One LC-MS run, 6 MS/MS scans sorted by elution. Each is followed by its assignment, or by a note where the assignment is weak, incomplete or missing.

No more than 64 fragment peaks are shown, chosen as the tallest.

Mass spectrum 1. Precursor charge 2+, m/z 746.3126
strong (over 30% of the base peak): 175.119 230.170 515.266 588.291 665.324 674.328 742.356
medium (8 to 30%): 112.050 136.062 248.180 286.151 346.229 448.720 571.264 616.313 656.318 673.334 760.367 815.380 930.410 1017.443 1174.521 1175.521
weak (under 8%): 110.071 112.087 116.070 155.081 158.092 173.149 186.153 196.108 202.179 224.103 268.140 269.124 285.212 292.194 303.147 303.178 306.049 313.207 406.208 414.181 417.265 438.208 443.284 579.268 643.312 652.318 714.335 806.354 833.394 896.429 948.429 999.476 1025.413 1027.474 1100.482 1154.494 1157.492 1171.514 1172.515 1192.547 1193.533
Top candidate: (tmt)-M(ox)SDTGS(ph)PGMQR
Estimated probability: 95%
Ion assignments: Imm-R-NH3 at 112.087 | y1-NH3 at 158.092 | y1 at 175.119 | tag ion at 230.170 | y2-NH3 at 286.151 | y2 at 303.178 | internal PGMQ at 414.181 | b3-CH4SO at 515.266 | y5-NH3 at 571.264 | b3 at 579.268 | y5 at 588.291 | b4-CH4SO at 616.313 | b5-CH4SO at 673.334 | y7-H3PO4 at 714.335 | b6-H3PO4 at 806.354 | y8-H3PO4 at 815.380 | y9-H3PO4 at 930.410 | y10-H3PO4 at 1017.443

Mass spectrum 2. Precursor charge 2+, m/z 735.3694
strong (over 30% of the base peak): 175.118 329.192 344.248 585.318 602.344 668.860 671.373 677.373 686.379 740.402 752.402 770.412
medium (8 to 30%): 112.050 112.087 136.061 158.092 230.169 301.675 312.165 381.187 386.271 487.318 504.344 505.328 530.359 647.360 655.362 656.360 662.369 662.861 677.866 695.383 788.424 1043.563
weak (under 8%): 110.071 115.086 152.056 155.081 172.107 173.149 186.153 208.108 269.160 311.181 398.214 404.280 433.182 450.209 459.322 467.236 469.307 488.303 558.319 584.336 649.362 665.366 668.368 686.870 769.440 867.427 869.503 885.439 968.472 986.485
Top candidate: (tmt)-RTDALTSS(ph)PGR
Estimated probability: 95%
Ion assignments: Imm-R-NH3 at 112.087 | internal PG at 155.081 | y1-NH3 at 158.092 | y1 at 175.118 | tag ion at 230.169 | y3-H2O at 311.181 | y3-NH3 at 312.165 | y3 at 329.192 | b1 at 386.271 | y4-H3PO4 at 398.214 | a2 at 459.322 | b2-H2O at 469.307 | b2 at 487.318 | b3-H2O at 584.336 | b3-NH3 at 585.318 | b3 at 602.344 | b4-NH3 at 656.360 | prec-H3PO4++ at 686.379 | b5-NH3 at 769.440 | y8-H3PO4 at 770.412 | b6-H2O at 869.503 | y9-H3PO4 at 885.439 | y10-H3PO4 at 986.485 | b8-H3PO4 at 1043.563

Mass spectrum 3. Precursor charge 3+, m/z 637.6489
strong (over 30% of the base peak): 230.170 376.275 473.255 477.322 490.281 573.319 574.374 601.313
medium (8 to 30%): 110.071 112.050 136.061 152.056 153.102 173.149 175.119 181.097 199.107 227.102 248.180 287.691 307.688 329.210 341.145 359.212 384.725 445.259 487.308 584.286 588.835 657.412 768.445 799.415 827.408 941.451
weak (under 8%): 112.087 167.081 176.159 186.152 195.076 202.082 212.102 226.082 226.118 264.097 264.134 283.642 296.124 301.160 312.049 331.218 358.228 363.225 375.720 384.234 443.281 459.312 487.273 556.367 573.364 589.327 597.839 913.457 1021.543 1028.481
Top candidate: (tmt)-ENQPENSQT(ph)PTK(tmt)
Estimated probability: 99%
Ion assignments: internal PT-H2O at 181.097 | internal PT at 199.107 | internal NS at 202.082 | internal QP at 226.118 | internal PE at 227.102 | tag ion at 230.170 | y3++ at 287.691 | y4-H3PO4++ at 329.210 | a1 at 331.218 | internal PEN at 341.145 | b1 at 359.212 | y1 at 376.275 | a2 at 445.259 | y2-H2O at 459.312 | b2 at 473.255 | y2 at 477.322 | y3-H2O at 556.367 | a3 at 573.319 | y3 at 574.374 | b3-NH3 at 584.286 | b3 at 601.313 | y4-H3PO4 at 657.412 | a5 at 799.415 | b5 at 827.408 | a6 at 913.457 | b6 at 941.451 | b7 at 1028.481

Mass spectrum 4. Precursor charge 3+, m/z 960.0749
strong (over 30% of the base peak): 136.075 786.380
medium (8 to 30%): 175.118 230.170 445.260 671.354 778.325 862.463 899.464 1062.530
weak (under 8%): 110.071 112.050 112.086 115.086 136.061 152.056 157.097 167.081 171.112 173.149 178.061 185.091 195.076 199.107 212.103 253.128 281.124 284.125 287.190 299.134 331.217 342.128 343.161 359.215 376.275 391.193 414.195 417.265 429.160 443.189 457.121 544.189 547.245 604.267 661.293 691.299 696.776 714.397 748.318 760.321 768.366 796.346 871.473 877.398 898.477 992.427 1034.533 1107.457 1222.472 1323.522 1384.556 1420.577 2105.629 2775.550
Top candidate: (tmt)-TNPEDIYPSNPTDDDVSSGSS(ph)SER
Estimated probability: 55%
Other contenders: (tmt)-TNPEDIYPSNPTDDDVSSGS(ph)SSER 40%
The site of the modification is ambiguous.
Ion assignments, taking the likeliest candidate: Imm-R-NH3 at 112.086 | Imm-Y at 136.075 | internal PS-CO at 157.097 | internal PS-H2O at 167.081 | internal PT-CO at 171.112 | y1 at 175.118 | internal PS at 185.091 | internal PT at 199.107 | internal NP at 212.103 | tag ion at 230.170 | internal PSN-H2O at 281.124 | internal PSN at 299.134 | b1 at 331.217 | internal PED at 342.128 | y3 at 391.193 | a2 at 417.265 | internal PTDD at 429.160 | b2 at 445.260 | internal PTDDD at 544.189 | y5-H3PO4 at 547.245 | y6-H3PO4 at 604.267 | b4 at 671.354 | y7-H3PO4 at 691.299 | b5-H2O at 768.366 | y8-H3PO4 at 778.325 | b5 at 786.380 | a6 at 871.473 | y9-H3PO4 at 877.398 | b6 at 899.464 | y10-H3PO4 at 992.427 | a7 at 1034.533 | b7 at 1062.530 | y11-H3PO4 at 1107.457 | y12-H3PO4 at 1222.472 | y13-H3PO4 at 1323.522 | y14-H3PO4 at 1420.577

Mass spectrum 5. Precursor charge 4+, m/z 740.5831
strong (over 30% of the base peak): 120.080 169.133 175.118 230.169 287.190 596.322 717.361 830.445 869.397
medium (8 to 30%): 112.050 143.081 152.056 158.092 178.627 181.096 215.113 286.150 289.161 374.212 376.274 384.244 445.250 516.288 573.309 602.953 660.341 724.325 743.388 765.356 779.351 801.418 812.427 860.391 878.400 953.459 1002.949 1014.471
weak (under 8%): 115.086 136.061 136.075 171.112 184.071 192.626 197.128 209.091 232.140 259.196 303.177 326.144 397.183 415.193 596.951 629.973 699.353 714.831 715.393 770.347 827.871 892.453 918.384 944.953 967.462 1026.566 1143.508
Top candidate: (tmt)-GPPDFS(ph)SDEEREPT(ph)PVLGSGAAAAGR
Estimated probability: 50%
Other contenders: (tmt)-GPPDFSS(ph)DEEREPT(ph)PVLGSGAAAAGR 45%
The site of the modification is ambiguous.
Ion assignments, taking the likeliest candidate: internal AA-CO at 115.086 | Imm-F at 120.080 | internal AA at 143.081 | y1-NH3 at 158.092 | internal PV-CO at 169.133 | internal LG at 171.112 | y1 at 175.118 | internal PV at 197.128 | y2-NH3 at 215.113 | tag ion at 230.169 | y2 at 232.140 | a1 at 259.196 | y3-NH3 at 286.150 | b1 at 287.190 | y3 at 303.177 | y4 at 374.212 | b2 at 384.244 | internal EER-H2O at 397.183 | internal EER at 415.193 | y5 at 445.250 | y6 at 516.288 | y7 at 573.309 | b4 at 596.322 | y8 at 660.341 | y9-H2O at 699.353 | b11-H3PO4++ at 714.831 | a5 at 715.393 | y9 at 717.361 | b5 at 743.388 | b12-H3PO4++ at 779.351 | b13-H3PO4++ at 827.871 | y10 at 830.445 | b14-H3PO4++ at 918.384 | b8-H3PO4 at 1014.471 | y12 at 1026.566 | b9-H3PO4 at 1143.508

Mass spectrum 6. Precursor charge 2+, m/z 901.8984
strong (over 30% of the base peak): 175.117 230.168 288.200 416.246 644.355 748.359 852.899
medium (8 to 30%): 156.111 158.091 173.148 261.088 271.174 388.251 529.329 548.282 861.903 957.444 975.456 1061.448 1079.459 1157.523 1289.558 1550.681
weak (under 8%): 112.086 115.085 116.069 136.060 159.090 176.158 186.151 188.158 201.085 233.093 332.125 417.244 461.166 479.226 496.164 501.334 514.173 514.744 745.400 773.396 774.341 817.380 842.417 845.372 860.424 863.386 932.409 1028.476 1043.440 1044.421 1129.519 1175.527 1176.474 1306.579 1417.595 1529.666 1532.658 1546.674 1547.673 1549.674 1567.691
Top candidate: (tmt)-WLDES(ph)DAEMELR
Estimated probability: 99%
Ion assignments: Imm-R-NH3 at 112.086 | y1-NH3 at 158.091 | Imm-W at 159.090 | y1 at 175.117 | internal AE at 201.085 | tag ion at 230.168 | internal EM-CO at 233.093 | internal EM at 261.088 | y2-NH3 at 271.174 | y2 at 288.200 | internal AEM at 332.125 | a1 at 388.251 | b1 at 416.246 | y3 at 417.244 | internal AEME at 461.166 | a2 at 501.334 | b2 at 529.329 | y4 at 548.282 | b3 at 644.355 | a4 at 745.400 | y6 at 748.359 | b4 at 773.396 | b5-H3PO4 at 842.417 | y7-H2O at 845.372 | prec-H3PO4++ at 852.899 | y7 at 863.386 | y8-H3PO4 at 932.409 | b6-H3PO4 at 957.444 | b7-H3PO4 at 1028.476 | y9-H3PO4 at 1061.448 | b8-H3PO4 at 1157.523 | y10-H3PO4 at 1176.474 | y11-H3PO4 at 1289.558 | b10-H3PO4 at 1417.595

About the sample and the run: This one is from Homo sapiens. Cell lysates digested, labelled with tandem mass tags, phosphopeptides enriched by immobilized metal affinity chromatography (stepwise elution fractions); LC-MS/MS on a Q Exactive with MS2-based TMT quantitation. The sample was digested using trypsin. Data were collected on Q Exactive.